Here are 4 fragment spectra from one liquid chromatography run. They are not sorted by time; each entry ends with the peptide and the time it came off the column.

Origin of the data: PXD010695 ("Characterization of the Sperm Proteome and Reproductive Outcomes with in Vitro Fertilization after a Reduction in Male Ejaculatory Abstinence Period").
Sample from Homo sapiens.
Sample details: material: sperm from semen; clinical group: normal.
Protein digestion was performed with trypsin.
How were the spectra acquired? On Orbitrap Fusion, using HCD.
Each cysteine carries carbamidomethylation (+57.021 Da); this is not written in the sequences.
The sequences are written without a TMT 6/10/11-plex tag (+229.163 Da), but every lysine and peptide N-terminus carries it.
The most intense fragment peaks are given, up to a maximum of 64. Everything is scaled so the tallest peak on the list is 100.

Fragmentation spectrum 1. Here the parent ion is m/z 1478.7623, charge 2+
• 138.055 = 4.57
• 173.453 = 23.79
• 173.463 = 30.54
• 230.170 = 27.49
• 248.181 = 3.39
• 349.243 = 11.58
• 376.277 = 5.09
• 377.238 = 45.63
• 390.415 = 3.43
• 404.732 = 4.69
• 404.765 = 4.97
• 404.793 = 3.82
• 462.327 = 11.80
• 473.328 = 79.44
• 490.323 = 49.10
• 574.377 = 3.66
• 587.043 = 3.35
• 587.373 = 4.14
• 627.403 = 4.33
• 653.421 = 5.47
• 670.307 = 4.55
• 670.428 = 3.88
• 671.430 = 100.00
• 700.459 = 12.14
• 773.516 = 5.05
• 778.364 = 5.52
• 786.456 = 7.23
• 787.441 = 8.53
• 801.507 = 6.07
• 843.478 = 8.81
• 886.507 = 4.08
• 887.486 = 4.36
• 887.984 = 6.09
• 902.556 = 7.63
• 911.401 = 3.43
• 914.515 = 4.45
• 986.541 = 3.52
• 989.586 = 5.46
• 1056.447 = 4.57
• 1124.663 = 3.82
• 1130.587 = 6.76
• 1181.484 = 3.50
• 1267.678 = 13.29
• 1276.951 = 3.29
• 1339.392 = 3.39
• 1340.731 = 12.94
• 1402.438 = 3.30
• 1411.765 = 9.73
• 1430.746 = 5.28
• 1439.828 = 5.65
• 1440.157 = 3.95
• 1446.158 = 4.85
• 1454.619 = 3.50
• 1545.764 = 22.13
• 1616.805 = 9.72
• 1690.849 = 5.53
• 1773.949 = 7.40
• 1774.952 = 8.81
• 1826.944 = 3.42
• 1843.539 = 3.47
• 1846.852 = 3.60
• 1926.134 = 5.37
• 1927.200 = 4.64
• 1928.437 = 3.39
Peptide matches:
* FLPITTSYDYDAPISEAGDPTPK [99%]
Labelled peaks: y4 at 671.43, y2 at 473.33, b2 at 490.32, b1 at 377.24, tag ion at 230.17, b11 at 1545.76, b9 at 1267.68, y11 at 1340.73, b4 at 700.46, a2 at 462.33, a1 at 349.24, y12 at 1411.77, b12 at 1616.81, y6 at 843.48, b6 at 902.56, y5 at 786.46, y9 at 1130.59, b5 at 801.51, y4-H2O at 653.42, b7 at 989.59, b10 at 1430.75, y1 at 376.28, a5 at 773.52, y7 at 914.52, b3 at 587.37, y3 at 574.38, b14 at 1826.94
RT: 32.9 min

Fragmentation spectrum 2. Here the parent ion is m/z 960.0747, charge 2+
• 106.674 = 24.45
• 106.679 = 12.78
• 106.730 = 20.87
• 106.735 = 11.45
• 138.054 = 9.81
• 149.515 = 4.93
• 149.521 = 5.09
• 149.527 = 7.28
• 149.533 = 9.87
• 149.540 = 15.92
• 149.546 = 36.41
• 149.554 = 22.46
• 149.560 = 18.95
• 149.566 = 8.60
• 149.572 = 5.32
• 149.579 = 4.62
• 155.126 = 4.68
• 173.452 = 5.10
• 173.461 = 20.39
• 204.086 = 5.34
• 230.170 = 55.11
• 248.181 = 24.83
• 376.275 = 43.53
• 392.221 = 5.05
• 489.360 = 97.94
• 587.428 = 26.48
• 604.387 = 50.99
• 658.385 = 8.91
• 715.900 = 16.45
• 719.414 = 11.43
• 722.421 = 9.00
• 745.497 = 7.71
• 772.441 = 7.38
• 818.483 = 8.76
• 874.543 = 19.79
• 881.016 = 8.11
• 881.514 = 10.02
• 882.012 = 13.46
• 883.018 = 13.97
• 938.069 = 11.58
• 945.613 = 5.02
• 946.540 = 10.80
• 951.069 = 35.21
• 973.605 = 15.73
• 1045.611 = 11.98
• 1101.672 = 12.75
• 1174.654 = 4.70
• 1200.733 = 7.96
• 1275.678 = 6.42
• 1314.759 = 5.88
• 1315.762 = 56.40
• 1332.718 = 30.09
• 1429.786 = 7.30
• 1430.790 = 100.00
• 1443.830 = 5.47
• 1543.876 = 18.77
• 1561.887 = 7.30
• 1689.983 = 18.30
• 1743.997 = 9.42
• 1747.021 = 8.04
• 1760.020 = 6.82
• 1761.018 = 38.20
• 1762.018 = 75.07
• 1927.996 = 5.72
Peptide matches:
* KGTEVQVDDIK [99%]
Labelled peaks: b9 at 1430.79, y2 at 489.36, b8 at 1315.76, tag ion at 230.17, y3 at 604.39, y1 at 376.28, p-H2O(2+) at 951.07, y10 at 1332.72, b1 at 587.43, b4 at 874.54, b10 at 1543.88, b9(2+) at 715.90, b5 at 973.61, b6 at 1101.67, y7 at 1045.61, y4 at 719.41, y6 at 946.54, b8(2+) at 658.39, y5 at 818.48, b7 at 1200.73, b3 at 745.50, b10(2+) at 772.44, a5 at 945.61, y8 at 1174.65
RT: 19.3 min

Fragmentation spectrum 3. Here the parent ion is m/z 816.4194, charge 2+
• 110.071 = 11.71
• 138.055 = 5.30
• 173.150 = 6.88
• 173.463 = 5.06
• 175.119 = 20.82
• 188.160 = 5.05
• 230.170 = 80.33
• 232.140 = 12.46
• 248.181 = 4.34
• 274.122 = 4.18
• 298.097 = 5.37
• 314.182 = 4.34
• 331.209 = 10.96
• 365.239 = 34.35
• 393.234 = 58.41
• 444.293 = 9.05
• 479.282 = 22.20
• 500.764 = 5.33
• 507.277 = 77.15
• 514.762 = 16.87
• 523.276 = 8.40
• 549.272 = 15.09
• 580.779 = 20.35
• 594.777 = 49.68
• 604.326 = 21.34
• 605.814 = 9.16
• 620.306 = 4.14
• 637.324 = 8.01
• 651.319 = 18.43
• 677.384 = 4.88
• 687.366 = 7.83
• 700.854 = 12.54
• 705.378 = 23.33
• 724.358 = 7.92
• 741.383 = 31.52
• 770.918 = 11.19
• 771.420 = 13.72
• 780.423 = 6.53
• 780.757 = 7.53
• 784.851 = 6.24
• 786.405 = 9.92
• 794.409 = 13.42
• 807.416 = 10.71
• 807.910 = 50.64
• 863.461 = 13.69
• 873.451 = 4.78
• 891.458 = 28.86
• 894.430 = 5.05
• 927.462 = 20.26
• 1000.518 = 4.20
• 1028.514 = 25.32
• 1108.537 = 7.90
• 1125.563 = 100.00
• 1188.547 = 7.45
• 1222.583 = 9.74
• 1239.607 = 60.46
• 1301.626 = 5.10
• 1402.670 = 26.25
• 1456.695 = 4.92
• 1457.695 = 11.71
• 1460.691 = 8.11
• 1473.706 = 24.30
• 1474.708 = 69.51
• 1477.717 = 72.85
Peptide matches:
* YNPTWHCIVGR [99%]
Labelled peaks: y9 at 1125.56, tag ion at 230.17, b2 at 507.28, y10 at 1239.61, b1 at 393.23, p-NH3(2+) at 807.91, b7(2+) at 594.78, a1 at 365.24, y6 at 741.38, b5 at 891.46, b6 at 1028.51, b4 at 705.38, a2 at 479.28, b3 at 604.33, y1 at 175.12, y7 at 927.46, b8(2+) at 651.32, b6(2+) at 514.76, a5 at 863.46, b9(2+) at 700.85, y2 at 232.14, imm. H at 110.07, y3 at 331.21, p-H2O(2+) at 807.42, y10-NH3 at 1222.58, y4 at 444.29, y6-NH3 at 724.36, y9-NH3 at 1108.54, b4-H2O at 687.37, b7 at 1188.55, HC internal at 298.10, b8 at 1301.63, a4 at 677.38, b5-H2O at 873.45, y3-NH3 at 314.18, a6 at 1000.52, CI internal at 274.12, y10(2+) at 620.31
RT: 21.7 min

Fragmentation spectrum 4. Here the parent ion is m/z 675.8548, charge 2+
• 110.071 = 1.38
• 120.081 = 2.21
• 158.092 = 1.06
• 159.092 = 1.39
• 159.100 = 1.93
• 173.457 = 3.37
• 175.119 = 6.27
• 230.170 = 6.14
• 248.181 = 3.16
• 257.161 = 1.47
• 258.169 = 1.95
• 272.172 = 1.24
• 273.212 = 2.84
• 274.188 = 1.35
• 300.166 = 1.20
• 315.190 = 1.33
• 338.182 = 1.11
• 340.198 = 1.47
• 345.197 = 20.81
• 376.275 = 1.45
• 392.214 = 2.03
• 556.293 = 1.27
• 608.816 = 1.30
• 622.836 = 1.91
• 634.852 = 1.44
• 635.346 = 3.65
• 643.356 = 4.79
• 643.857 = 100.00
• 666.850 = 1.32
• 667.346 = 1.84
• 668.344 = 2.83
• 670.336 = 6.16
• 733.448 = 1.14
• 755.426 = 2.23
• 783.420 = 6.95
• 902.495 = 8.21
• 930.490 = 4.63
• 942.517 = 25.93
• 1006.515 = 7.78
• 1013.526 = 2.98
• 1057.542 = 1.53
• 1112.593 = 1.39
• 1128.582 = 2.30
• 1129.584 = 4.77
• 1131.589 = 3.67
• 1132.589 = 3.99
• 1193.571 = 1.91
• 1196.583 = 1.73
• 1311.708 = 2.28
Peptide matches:
* DPNNLFM(ox)VR [99%]
Labelled peaks: p-CH4SO(2+) at 643.86, y8-CH4SO at 942.52, b1 at 345.20, a6 at 902.50, y8 at 1006.52, b5 at 783.42, y1 at 175.12, b4 at 670.34, tag ion at 230.17, b6 at 930.49, b7-CH4SO at 1013.53, a5 at 755.43, imm. F at 120.08, p-NH3(2+) at 667.35, y2-NH3 at 257.16, b8-CH4SO at 1112.59, y2 at 274.19, p-H2O(2+) at 666.85, b3 at 556.29, y1-NH3 at 158.09
RT: 24.2 min